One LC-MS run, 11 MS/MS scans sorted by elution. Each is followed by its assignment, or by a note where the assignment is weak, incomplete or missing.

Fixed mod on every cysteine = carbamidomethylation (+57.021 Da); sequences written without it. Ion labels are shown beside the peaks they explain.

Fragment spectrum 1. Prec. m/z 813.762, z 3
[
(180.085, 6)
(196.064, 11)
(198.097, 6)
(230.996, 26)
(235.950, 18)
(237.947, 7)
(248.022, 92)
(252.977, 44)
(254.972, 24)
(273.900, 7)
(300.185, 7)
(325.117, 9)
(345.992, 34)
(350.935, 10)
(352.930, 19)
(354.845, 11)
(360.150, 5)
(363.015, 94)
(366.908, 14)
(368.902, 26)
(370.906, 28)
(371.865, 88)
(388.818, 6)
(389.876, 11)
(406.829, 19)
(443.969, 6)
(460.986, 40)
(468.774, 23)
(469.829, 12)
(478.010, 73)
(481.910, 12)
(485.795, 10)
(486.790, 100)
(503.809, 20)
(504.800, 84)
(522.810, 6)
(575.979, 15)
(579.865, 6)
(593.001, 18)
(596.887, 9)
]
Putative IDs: no reliable match
Observed mass: 2438.264 Da

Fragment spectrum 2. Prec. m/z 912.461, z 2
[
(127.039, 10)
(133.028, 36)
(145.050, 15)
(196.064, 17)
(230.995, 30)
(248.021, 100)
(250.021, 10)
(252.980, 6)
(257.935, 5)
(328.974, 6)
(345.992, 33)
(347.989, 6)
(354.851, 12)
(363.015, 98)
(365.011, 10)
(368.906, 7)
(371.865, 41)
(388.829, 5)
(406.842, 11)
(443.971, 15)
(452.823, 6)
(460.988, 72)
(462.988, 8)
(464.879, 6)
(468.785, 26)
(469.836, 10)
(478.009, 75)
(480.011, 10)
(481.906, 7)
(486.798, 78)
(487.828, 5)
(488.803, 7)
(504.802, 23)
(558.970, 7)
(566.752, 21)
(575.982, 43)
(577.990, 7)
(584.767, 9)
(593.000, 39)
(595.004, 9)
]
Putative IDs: no reliable match
Observed mass: 1822.907 Da

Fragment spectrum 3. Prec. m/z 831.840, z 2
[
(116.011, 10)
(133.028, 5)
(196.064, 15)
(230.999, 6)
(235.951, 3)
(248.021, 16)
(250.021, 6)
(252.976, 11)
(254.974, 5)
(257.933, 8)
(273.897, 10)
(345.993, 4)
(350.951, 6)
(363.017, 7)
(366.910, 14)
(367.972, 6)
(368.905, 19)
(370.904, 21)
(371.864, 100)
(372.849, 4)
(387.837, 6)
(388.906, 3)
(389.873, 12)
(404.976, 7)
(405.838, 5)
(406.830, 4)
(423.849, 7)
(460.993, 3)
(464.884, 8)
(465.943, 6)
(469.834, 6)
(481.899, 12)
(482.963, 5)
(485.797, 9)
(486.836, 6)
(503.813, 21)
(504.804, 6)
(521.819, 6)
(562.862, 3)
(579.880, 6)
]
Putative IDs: none found
Observed mass: 1661.665 Da

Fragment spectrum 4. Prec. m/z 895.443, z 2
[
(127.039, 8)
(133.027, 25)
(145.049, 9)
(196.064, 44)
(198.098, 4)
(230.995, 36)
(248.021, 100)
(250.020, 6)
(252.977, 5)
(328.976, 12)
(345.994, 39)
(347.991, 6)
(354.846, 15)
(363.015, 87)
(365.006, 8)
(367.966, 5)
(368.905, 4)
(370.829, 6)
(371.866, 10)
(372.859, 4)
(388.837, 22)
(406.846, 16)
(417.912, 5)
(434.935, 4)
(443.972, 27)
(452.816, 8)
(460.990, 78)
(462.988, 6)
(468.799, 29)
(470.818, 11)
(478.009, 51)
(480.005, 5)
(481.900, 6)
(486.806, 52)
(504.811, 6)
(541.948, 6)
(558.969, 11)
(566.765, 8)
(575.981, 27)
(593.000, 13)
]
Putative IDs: not identified
Observed mass: 1788.871 Da

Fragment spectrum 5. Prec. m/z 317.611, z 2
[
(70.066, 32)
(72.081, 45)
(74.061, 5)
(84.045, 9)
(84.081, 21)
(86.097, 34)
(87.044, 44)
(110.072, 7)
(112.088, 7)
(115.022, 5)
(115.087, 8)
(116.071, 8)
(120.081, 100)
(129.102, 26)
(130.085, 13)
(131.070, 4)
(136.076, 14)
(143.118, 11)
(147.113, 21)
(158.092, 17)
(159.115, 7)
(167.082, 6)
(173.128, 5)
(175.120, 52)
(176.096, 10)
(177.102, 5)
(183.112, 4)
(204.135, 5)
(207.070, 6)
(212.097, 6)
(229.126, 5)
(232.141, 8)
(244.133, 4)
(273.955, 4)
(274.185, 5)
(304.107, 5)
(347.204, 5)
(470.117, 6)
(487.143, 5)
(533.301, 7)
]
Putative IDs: no peptide assigned
Observed mass: 633.207 Da

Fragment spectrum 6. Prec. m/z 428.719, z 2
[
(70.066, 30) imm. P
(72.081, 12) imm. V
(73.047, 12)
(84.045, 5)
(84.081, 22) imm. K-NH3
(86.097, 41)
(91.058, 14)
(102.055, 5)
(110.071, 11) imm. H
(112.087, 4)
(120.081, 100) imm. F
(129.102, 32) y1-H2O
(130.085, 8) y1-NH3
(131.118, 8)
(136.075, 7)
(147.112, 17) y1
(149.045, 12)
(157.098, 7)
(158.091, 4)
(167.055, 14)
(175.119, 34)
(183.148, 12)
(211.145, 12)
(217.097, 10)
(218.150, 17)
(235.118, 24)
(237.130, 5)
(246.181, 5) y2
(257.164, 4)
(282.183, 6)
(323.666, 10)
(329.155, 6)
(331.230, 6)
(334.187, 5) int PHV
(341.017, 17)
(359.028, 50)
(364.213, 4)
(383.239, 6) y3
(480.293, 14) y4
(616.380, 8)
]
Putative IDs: {"FNDPHVK": "fair"}
Observed mass: 855.423 Da

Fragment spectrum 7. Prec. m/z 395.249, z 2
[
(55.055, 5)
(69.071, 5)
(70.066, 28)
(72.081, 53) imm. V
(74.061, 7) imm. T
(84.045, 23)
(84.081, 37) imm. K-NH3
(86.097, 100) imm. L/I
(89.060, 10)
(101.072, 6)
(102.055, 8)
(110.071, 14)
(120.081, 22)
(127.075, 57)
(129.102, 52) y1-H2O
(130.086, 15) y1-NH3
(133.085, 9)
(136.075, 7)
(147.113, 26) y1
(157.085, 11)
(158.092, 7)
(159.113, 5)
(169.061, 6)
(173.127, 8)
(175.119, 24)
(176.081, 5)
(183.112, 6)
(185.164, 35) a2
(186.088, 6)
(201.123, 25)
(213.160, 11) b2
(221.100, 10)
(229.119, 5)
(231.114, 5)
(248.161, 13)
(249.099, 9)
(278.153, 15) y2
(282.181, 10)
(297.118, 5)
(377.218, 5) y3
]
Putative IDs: {"VLVTVMK": "tentative"}
Observed mass: 788.483 Da

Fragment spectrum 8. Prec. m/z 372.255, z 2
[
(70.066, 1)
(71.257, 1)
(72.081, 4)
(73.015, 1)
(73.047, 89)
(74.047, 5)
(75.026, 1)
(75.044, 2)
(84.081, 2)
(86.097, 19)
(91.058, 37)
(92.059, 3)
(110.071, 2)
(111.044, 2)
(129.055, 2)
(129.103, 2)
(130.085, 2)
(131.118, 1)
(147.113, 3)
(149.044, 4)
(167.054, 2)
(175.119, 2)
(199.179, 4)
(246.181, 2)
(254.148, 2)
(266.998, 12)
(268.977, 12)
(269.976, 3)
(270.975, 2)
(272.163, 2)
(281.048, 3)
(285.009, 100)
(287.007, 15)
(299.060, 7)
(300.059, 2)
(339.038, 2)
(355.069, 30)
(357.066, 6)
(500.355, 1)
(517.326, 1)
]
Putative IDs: no reliable match
Observed mass: 742.495 Da

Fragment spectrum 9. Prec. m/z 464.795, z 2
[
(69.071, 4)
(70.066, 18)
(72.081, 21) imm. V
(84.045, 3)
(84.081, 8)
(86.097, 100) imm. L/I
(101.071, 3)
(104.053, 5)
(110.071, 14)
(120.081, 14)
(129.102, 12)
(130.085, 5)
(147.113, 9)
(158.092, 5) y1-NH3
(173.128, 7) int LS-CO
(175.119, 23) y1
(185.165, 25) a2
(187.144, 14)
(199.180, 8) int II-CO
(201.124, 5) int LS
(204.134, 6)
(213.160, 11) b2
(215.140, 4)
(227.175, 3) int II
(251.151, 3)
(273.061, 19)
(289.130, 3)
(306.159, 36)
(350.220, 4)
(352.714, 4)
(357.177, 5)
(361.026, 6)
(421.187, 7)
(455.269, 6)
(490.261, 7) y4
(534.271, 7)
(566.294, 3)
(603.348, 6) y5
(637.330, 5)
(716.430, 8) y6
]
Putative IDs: {"VIILSLDR": "fair"}
Observed mass: 927.575 Da

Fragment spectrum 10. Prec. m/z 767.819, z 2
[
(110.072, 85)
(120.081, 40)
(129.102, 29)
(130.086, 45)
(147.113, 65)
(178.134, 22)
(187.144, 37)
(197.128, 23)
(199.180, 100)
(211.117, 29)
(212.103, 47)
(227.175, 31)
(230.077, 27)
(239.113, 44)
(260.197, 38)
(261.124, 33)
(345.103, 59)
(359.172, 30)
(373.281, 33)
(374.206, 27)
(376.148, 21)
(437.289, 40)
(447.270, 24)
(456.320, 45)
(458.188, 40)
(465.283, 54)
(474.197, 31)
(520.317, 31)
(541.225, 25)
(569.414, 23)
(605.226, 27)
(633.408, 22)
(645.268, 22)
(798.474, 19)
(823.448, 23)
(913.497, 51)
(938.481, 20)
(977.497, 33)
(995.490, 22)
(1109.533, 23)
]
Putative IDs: no reliable match
Observed mass: 1533.623 Da
Part of the spectrum fits: IITHPNFNGNTLDNDIM[Oxidation]LIK, charge 3, m/z 767.06; its peaks: y1 147.113 | b2 227.175 | y2 260.197 | y3 373.281 | b4 465.283 | y4 520.317 | b7 823.448 | y8 977.497

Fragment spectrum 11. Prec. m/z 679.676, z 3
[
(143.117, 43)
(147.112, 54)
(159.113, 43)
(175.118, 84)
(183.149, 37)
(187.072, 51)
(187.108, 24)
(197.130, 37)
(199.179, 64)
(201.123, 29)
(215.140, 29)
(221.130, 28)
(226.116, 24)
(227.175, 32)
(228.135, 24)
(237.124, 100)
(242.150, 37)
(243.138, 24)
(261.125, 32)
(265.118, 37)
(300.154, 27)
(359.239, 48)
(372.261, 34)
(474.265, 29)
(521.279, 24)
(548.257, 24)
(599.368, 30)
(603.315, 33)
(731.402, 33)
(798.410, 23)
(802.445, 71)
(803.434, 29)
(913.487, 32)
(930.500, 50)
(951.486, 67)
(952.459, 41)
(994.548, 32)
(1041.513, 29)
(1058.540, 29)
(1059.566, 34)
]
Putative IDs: unidentified
Observed mass: 2036.006 Da

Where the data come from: This sample is of Mus musculus origin. The protein sample was treated with trypsin for digestion. Tandem mass spectra were obtained on LTQ Orbitrap Velos by means of HCD fragmentation.